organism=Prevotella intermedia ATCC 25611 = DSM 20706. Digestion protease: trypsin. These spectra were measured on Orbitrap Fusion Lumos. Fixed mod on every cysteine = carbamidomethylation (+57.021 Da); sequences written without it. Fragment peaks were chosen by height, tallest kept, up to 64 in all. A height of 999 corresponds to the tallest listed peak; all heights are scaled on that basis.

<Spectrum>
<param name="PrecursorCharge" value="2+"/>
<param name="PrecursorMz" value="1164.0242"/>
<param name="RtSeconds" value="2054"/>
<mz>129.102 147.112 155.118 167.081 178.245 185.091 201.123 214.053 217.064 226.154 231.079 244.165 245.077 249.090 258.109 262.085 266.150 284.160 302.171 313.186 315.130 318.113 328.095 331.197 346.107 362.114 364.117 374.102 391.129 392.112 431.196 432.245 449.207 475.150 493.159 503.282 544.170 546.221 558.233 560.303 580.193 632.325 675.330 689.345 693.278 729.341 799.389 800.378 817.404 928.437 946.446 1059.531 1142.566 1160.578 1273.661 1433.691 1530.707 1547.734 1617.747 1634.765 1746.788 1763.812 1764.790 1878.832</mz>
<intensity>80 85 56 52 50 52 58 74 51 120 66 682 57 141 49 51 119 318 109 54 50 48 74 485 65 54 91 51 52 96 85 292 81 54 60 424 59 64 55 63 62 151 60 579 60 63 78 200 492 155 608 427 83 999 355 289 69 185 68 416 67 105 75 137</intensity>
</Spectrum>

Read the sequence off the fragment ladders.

The precursor at m/z 1164.0242 with charge 2+ has a neutral mass of 2326.034 Da.

y series | from C-terminus | start H2O + H+ (19.018):
y1 147.112: +128.094 = K
y2 244.165: +97.053 = P
y3 331.197: +87.032 = S
y4 432.245: +101.048 = T
y5 503.282: +71.037 = A
y6 632.325: +129.043 = E
y7 689.345: +57.020 = G
y8 817.404: +128.059 = Q
y9 946.446: +129.042 = E
y10 1059.531: +113.085 = L/I
y11 1160.578: +101.047 = T
y12 1273.661: +113.083 = L/I
y13 1433.691: +160.030 = C(+57.02)
y14 1547.734: +114.043 = N
y15 1634.765: +87.031 = S
y16 1763.812: +129.047 = E
y17 1878.832: +115.020 = tentatively D
Last y -> MH+ (whole peptide): 448.21 = an unread stretch

b series from the N-terminal end, starting value H+ (1.007):
b2 201.123: +200.116 = a gap that could be L/I + S, or T + V
b3 302.171: +101.048 = T
b4 449.207: +147.036 = M(+15.99)
b6 693.278: +244.071 = a gap that could be D + E, or M(+15.99) + P

So far the sequence reads <200.116>TM[+15.9949]<115.020>ESNCLTLEQGEATSPK, with masses in place of the unread parts. Any L could be I.

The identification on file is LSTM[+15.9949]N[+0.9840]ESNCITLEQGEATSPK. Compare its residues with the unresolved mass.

200.116 Da is LS, whose residues add up to 200.116.
115.020 Da is N[+0.9840], whose residues add up to 115.027.
Peptide mass: 2326.030 Da (calculated).

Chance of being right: 90%
Labelled peaks: y1 = 147.11, y2 = 244.17, y3 = 331.20, y4 = 432.25, y5 = 503.28, y6 = 632.33, y7 = 689.35, y8 = 817.40, y9 = 946.45, y10 = 1059.53, y11 = 1160.58, y12 = 1273.66, y13 = 1433.69, y14 = 1547.73, y15 = 1634.77, y16 = 1763.81, y17 = 1878.83, b2 = 201.12, b3 = 302.17, b4 = 449.21, b6 = 693.28, y1-H2O = 129.10, y2-H2O = 226.15, y3-H2O = 313.19, y8-H2O = 799.39, y8-NH3 = 800.38, y9-H2O = 928.44, y11-H2O = 1142.57, y14-NH3 = 1530.71, y15-NH3 = 1617.75, y16-NH3 = 1746.79, b3-H2O = 284.16, b4-H2O = 431.20, b5-H2O = 546.22, int SP-H2O = 167.08, int SP = 185.09, int TM[+15.9949]-H2O = 231.08, int N[+0.9840]E = 245.08, int TM[+15.9949] = 249.09, int EQ = 258.11, int EQG = 315.13, int TM[+15.9949]N[+0.9840]-H2O = 346.11, int SNC = 362.11, int TM[+15.9949]N[+0.9840] = 364.12, int M[+15.9949]N[+0.9840]E-H2O = 374.10, int M[+15.9949]N[+0.9840]E = 392.11, int TM[+15.9949]N[+0.9840]E = 493.16